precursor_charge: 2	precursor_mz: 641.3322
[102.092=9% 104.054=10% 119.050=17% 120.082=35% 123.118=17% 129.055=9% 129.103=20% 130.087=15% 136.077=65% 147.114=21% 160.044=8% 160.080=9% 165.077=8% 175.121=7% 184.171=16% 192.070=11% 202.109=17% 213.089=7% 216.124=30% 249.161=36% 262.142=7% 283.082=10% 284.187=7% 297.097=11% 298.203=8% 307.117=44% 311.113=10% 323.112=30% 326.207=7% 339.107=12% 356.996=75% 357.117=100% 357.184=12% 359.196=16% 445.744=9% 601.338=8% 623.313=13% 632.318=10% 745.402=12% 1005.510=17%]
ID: YIN[Deamidated]DRFLPDK - fair, 80%
Measured neutral mass: 1280.650 Da
Fragment matches:
[102.092=9%(?) 104.054=10%(?) 119.050=17%(?) 120.082=35%(imm(F)) 123.118=17%(?) 129.055=9%(?) 129.103=20%(y1-H2O) 130.087=15%(y1-NH3) 136.077=65%(imm(Y)) 147.114=21%(y1) 160.044=8%(?) 160.080=9%(?) 165.077=8%(?) 175.121=7%(?) 184.171=16%(?) 192.070=11%(?) 202.109=17%(?) 213.089=7%(?) 216.124=30%(?) 249.161=36%(a2) 262.142=7%(y2) 283.082=10%(?) 284.187=7%(?) 297.097=11%(?) 298.203=8%(?) 307.117=44%(?) 311.113=10%(?) 323.112=30%(?) 326.207=7%(?) 339.107=12%(?) 356.996=75%(?) 357.117=100%(?) 357.184=12%(?) 359.196=16%(y3) 445.744=9%(y7 2+) 601.338=8%(y5-H2O) 623.313=13%(?) 632.318=10%(?) 745.402=12%(?) 1005.510=17%(y8)]

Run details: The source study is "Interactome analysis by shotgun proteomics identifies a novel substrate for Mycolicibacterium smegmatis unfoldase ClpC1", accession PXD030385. Species sampled: Mycolicibacterium smegmatis MC2 155. Sample details: strain: MC2155; treatment: anti-FLAG co-immunoprecipitation. Digestion protease: trypsin. Analysis was carried out on Q Exactive.